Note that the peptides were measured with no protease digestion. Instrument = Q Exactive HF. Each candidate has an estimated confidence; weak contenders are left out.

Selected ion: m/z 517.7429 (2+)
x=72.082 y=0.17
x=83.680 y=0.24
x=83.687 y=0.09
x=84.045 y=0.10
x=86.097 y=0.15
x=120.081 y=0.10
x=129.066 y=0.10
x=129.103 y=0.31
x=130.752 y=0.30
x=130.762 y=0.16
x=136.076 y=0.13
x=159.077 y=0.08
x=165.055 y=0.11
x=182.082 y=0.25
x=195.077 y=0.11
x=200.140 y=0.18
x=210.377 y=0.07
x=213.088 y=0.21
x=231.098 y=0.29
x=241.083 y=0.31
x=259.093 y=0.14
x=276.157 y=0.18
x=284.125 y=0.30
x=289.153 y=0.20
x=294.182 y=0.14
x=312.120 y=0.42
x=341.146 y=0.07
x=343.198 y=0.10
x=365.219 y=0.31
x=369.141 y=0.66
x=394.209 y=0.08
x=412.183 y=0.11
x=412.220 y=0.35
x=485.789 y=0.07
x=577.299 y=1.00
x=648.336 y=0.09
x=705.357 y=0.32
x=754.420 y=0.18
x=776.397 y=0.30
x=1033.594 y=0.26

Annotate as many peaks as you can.
- 84.05: imm E-H2O
- 120.08: imm F
- 129.07: internal-AG
- 200.14: internal-AK
- 213.09: internal-PD
- 231.10: a2
- 241.08: b2-H2O
- 259.09: b2
- 284.13: internal-APD
- 289.15: y5^2
- 294.18: y2
- 312.12: b3-H2O
- 341.15: internal-GAPD
- 365.22: y3
- 369.14: b4-H2O
- 412.22: internal-PDAK
- 577.30: y5
- 648.34: y6
- 705.36: y7
- 776.40: y8

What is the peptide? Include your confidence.
1. EEAGAPDAKF: 0.99

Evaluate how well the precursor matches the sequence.
Calculated m/z: 517.7431; error: -0.4 ppm.

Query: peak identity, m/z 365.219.
Ion y3 is the peak at m/z 365.219: the last 3 residues (AKF), charge 1+.